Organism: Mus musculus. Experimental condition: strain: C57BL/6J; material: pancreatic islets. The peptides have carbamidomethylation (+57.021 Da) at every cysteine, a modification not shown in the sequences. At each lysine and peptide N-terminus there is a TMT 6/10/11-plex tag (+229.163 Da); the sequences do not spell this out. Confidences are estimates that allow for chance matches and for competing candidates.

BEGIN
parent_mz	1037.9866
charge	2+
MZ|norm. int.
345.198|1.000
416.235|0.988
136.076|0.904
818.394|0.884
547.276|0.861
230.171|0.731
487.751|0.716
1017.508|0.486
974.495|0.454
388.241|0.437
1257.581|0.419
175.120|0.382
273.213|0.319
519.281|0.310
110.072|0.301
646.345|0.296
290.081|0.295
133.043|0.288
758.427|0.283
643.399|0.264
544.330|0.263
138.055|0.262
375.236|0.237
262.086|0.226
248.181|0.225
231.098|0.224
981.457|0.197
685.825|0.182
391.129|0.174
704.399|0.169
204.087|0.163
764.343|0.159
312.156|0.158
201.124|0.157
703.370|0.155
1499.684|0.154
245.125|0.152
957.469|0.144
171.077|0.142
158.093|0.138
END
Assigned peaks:
133.043 → Imm-C(cam)
136.076 → Imm-Y
158.093 → y1-NH3
175.120 → y1
201.124 → internal VT
230.171 → intact tag
231.098 → internal TE
245.125 → y2-NH3
262.086 → internal TC
290.081 → internal CE
345.198 → b1
375.236 → y3
388.241 → a2
391.129 → internal TCE
416.235 → b2
519.281 → a3
547.276 → b3
646.345 → b4
703.370 → b5
704.399 → y6
818.394 → b6
981.457 → b7
1257.581 → y10
Candidate peptides: {"DAMVGN[Deamidated]YTCEVTELSR": 0.99}
Formula: C83[13C]4H140N21[15N]O32S2 | Mass error: +1.8 ppm | Matched intensity: 67% | Backbone bonds with an ion: 10 of 15 | Source protein: Leukocyte surface antigen CD47 (Cd47, Q61735) | Taxon: Mus musculus | Order not shown by the fragments: T8-E10, V11-E13, L14-S15